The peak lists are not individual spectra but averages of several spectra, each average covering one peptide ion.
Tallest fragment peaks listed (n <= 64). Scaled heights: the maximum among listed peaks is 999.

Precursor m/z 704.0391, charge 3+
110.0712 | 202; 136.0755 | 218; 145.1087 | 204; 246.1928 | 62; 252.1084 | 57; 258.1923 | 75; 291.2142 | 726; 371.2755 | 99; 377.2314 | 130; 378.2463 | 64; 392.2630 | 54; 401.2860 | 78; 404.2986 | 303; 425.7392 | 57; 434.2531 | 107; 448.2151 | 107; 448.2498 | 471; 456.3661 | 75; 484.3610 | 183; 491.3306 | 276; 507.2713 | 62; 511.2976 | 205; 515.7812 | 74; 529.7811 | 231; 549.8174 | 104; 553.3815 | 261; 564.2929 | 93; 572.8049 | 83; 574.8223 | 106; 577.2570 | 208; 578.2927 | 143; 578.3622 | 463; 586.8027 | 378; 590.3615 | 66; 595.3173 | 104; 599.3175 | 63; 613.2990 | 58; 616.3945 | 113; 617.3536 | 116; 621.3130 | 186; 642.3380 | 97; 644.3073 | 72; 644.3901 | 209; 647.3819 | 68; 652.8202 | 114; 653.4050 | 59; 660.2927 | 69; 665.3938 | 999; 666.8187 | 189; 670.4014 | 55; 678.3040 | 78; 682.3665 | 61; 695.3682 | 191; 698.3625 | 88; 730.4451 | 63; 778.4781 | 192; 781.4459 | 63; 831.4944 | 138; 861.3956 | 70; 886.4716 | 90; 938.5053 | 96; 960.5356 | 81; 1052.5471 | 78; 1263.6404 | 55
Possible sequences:
  [iTRAQ4plex]-ILLC[Carbamidomethyl]HNYNC[Carbamidomethyl]LSSSIK[iTRAQ4plex] [99%]
Mods: an iTRAQ 4-plex tag on the N-terminus, carbamidomethylation on C4, carbamidomethylation on C9 and an iTRAQ 4-plex tag on K15; Chemical formula: C86[13C]6H152N24[15N]2O26S2; Bonds covered: 14 of 14; Residues the ladder does not order: none
Peak annotations:
110.0712: immonium H
136.0755: immonium Y
145.1087: cleaved tag
252.1084: int(HN)
258.1923: b1
291.2142: y1
371.2755: b2
404.2986: y2
448.2498: b6++
456.3661: a3
484.3610: b3
491.3306: y3
529.7811: b7++
578.2927: b8-NH3++
578.3622: y4
586.8027: b8++
616.3945: a4
644.3901: b4
647.3819: y5-H2O
665.3938: y5
666.8187: b9++
698.3625: precursor-NH3+++
778.4781: y6
781.4459: b5
938.5053: y7
1052.5471: y8

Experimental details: Taxon: Plasmodium falciparum. The experiment used HCD for fragmentation.